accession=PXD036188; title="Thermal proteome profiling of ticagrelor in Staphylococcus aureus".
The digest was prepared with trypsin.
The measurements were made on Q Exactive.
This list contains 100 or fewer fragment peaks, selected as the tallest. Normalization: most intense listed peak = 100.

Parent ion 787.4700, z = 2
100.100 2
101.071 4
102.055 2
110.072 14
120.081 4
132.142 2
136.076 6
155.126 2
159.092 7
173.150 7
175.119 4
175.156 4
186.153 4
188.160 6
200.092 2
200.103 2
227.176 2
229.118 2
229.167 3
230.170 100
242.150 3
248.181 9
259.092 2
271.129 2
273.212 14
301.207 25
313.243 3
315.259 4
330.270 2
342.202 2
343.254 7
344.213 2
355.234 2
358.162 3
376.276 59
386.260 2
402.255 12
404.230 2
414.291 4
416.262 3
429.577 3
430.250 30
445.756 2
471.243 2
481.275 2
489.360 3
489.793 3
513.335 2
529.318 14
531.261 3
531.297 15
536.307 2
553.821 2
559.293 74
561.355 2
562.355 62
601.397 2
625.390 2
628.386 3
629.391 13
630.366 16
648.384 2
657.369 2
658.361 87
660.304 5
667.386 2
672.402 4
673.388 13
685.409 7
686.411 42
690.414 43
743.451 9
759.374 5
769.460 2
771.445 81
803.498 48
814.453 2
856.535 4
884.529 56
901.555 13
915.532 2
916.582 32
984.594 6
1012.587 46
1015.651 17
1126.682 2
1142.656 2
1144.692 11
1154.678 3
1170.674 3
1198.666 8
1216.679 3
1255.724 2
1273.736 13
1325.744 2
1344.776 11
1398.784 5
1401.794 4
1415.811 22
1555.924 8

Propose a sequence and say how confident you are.
- (tmt)-AEEVILQWK(tmt), 0.99

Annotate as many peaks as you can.
376.276 is y1+, 562.355 is y2+, 690.414 is y3+, 803.498 is y4+, 402.255 is y4++, 916.582 is y5+, 1015.651 is y6+, 1144.692 is y7+, 1273.736 is y8+, 301.207 is b1+, 430.250 is b2+, 559.293 is b3+, 658.361 is b4+, 771.445 is b5+, 884.529 is b6+, 1012.587 is b7+, 1198.666 is b8+, 672.402 is y3-H2O+, 673.388 is y3-NH3+, 1126.682 is y7-H2O+, 1255.724 is y8-H2O+, 273.212 is a1+, 531.297 is a3+, 630.366 is a4+, 743.451 is a5+, 856.535 is a6+, 984.594 is a7+, 1170.674 is a8+, 227.176 is internal IL, 229.118 is internal EV, 242.150 is internal LQ, 259.092 is internal EE, 342.202 is internal EVI, 355.234 is internal ILQ, 358.162 is internal EEV, 471.243 is internal EEVI, 101.071 is immonium Q, 102.055 is immonium E, 159.092 is immonium W, 230.170 is whole tag

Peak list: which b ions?
b1, b2, b3, b4, b5, b6, b7 and b8.

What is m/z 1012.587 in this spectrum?
m/z 1012.587 is assigned as b7+, that is, the first 7 residues (AEEVILQ), charge 1+.

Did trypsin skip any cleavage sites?
It has none.

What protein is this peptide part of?
Uncharacterized RNA methyltransferase SAV1897 (SAV1897, Q99SY9), residues 364 to 372.